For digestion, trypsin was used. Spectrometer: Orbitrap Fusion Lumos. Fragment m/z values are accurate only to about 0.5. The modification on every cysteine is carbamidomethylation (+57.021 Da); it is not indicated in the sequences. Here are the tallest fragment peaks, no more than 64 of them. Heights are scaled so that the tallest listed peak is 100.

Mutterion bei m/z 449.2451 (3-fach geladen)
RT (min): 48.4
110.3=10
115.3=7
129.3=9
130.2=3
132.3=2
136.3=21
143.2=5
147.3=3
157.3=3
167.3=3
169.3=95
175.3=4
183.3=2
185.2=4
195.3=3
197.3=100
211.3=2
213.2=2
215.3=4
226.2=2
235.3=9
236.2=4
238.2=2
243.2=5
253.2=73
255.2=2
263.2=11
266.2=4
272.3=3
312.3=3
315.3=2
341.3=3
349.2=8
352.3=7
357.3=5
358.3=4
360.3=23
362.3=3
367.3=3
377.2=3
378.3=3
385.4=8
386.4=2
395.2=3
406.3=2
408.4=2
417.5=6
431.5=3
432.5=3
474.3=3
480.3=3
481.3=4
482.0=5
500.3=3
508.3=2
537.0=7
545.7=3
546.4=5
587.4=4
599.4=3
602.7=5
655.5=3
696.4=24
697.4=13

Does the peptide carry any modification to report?
Modifications to report: none.

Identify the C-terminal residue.
Arginine (R).

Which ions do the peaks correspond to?
110.3	immonium H
143.2	b2
175.3	y1
272.3	y2
385.4	y3 or b4
599.4	y5
696.4	y6
697.4	y6 13C

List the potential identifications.
* AALEAGHPVDLPR, probability 99%

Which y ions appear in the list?
y1, y2, y5 and y6.

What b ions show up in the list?
b2.

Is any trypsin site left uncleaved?
Zero.

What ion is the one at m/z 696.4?
m/z 696.4 is assigned as y6, that is, the last 6 residues (PVDLPR), charge 1+.